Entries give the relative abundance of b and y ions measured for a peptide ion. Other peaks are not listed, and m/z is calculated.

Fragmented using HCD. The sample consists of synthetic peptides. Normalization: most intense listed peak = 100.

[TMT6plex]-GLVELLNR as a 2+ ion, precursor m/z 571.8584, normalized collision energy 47
175.119 50 y1
287.192 26 b1
289.162 9 y2
400.276 42 b2
402.246 7 y3
499.344 43 b3
515.330 19 y4
628.387 100 b4
644.373 5 y5
741.471 24 b5
743.441 6 y6
854.555 3 b6

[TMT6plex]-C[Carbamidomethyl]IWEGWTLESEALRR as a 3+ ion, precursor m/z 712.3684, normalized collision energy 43
175.119 100 y1
258.174 18 y4(2+)
322.696 3 y5(2+)
331.220 3 y2
366.212 20 y6(2+)
390.201 86 b1
430.733 6 y7(2+)
444.304 3 y3
487.275 8 y8(2+)
503.285 85 b2
515.341 8 y4
537.799 6 y9(2+)
630.838 3 y10(2+)
644.384 2 y5
659.349 11 y11(2+)
689.364 42 b3
723.870 2 y12(2+)
731.416 9 y6
816.910 3 y13(2+)
818.407 42 b4
860.458 6 y7
873.452 3 y14(2+)
875.428 51 b5
973.543 3 y8
1061.508 6 b6
1074.590 3 y9

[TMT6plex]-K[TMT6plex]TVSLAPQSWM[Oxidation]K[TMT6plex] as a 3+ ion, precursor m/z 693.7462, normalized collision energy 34
294.218 3 b1(2+)
344.742 7 b2(2+)
355.199 2 y3(2+)
376.276 19 y1
394.276 15 b3(2+)
437.792 48 b4(2+)
494.334 68 b5(2+)
511.271 26 y6(2+)
523.311 12 y2
529.852 100 b6(2+)
546.789 2 y7(2+)
578.379 3 b7(2+)
587.428 5 b1
642.408 16 b8(2+)
685.924 9 b9(2+)
688.476 1 b2
709.390 6 y3
787.544 4 b3
796.422 13 y4
874.576 7 b4
924.481 2 y5
987.660 11 b5
1021.534 9 y6
1058.697 20 b6
1092.571 1 y7

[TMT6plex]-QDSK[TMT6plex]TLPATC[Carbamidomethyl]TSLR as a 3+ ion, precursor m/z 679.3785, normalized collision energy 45
175.119 100 y1
288.203 13 y2
358.229 23 b1
375.235 7 y3
459.276 17 b4(2+)
473.256 56 b2
476.283 11 y4
509.800 47 b5(2+)
560.288 16 b3
566.342 53 b6(2+)
614.869 8 b7(2+)
636.313 7 y5
650.387 20 b8(2+)
700.911 4 b9(2+)
737.361 10 y6
782.440 10 y12(2+)
808.398 14 y7
905.451 64 y8
917.546 4 b4
931.508 5 b13(2+)
1018.535 15 y9
1119.583 14 y10
1131.677 4 b6

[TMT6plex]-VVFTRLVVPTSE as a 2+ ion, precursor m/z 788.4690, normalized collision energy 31
148.060 4 y1
235.092 17 y2
329.239 54 b1
336.140 7 y3
428.307 20 b2
433.193 100 y4
473.308 9 b6(2+)
522.842 34 b7(2+)
532.261 15 y5
572.376 81 b8(2+)
575.375 9 b3
620.903 18 b9(2+)
671.426 28 b10(2+)
714.942 33 b11(2+)
1001.563 9 y9
1044.677 19 b7
1143.745 69 b8
1148.631 22 y10
1247.699 44 y11

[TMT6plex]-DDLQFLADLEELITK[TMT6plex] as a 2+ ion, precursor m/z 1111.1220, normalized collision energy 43
345.197 24 b1
376.276 16 y1
460.224 100 b2
477.323 19 y2
573.308 29 b3
590.407 5 y3
701.367 55 b4
703.492 3 y4
832.534 2 y5
848.435 25 b5
961.519 9 b6
1032.556 3 b7
1074.661 1 y7
1147.583 12 b8
1260.667 1 b9
1389.710 1 b10

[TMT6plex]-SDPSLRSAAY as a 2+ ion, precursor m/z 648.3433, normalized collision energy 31
182.081 4 y1
253.118 3 y2
317.202 2 b1
432.229 64 b2
443.253 5 b6(2+)
486.769 2 b7(2+)
522.288 3 b8(2+)
557.806 7 b9(2+)
616.314 10 b4
680.373 1 y6
729.398 5 b5
864.457 100 y8
979.484 3 y9

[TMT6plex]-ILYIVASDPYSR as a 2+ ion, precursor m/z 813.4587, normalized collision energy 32
175.119 7 y1
262.151 1 y2
343.254 20 b1
456.338 17 b2
504.261 2 y9(2+)
522.267 100 y4
619.402 16 b3
724.326 2 y6
732.486 15 b4
795.363 4 y7
831.554 10 b5
894.432 7 y8
902.591 6 b6
989.623 2 b7
1007.516 5 y9
1104.650 45 b8
1170.579 7 y10
1283.663 11 y11

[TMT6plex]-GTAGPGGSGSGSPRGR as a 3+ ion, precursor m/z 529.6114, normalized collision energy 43
175.119 19 y1
232.140 11 y2
243.151 6 y4(2+)
287.192 7 b1
315.178 3 y6(2+)
387.204 3 y8(2+)
388.239 20 b2
459.276 28 b3
485.294 4 y4
516.298 100 b4
536.268 7 y12(2+)
564.779 9 y13(2+)
600.297 7 y14(2+)
629.348 5 y6
670.372 11 b6
706.858 3 b15(2+)
727.394 10 b7
773.401 3 y8
814.426 3 b8
860.433 3 y9
917.455 3 y10
958.479 10 b10
974.476 5 y11
1071.529 3 y12
1128.550 3 y13

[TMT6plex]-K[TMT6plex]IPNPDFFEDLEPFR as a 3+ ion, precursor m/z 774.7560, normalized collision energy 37
175.119 17 y1
294.218 36 b1(2+)
322.187 1 y2
350.760 44 b2(2+)
399.286 4 b3(2+)
419.240 47 y3
456.308 64 b4(2+)
504.834 9 b5(2+)
548.283 6 y4
562.347 100 b6(2+)
587.428 30 b1
635.882 27 b7(2+)
661.367 53 y5
700.512 21 b2
706.330 3 y11(2+)
709.416 12 b8(2+)
773.937 9 b9(2+)
776.394 17 y6
811.878 1 y13(2+)
831.451 47 b10(2+)
887.993 6 b11(2+)
905.436 15 y7
911.608 16 b4
952.514 9 b12(2+)
1052.505 19 y8
1074.574 3 b14(2+)
1123.688 3 b6
1199.573 29 y9
1270.756 1 b7
1314.600 7 y10
1411.653 20 y11
1525.696 3 y12
1622.749 16 y13
1735.833 1 y14

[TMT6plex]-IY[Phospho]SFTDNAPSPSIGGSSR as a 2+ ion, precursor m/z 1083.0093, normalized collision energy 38
175.119 35 y1
262.151 11 y2
343.254 100 b1
349.183 10 y3
406.204 16 y4
463.226 55 y5
576.310 20 y6
586.284 45 b2
663.342 7 y7
673.316 25 b3
760.395 57 y8
820.384 20 b4
847.427 11 y9
921.432 6 b5
944.480 94 y10
1015.517 35 y11
1036.459 62 b6
1129.560 96 y12
1150.502 38 b7
1221.539 34 b8
1244.587 16 y13
1345.634 20 y14
1405.624 3 b10
1492.703 9 y15
1579.735 16 y16
1822.764 6 y17
1990.900 3 b17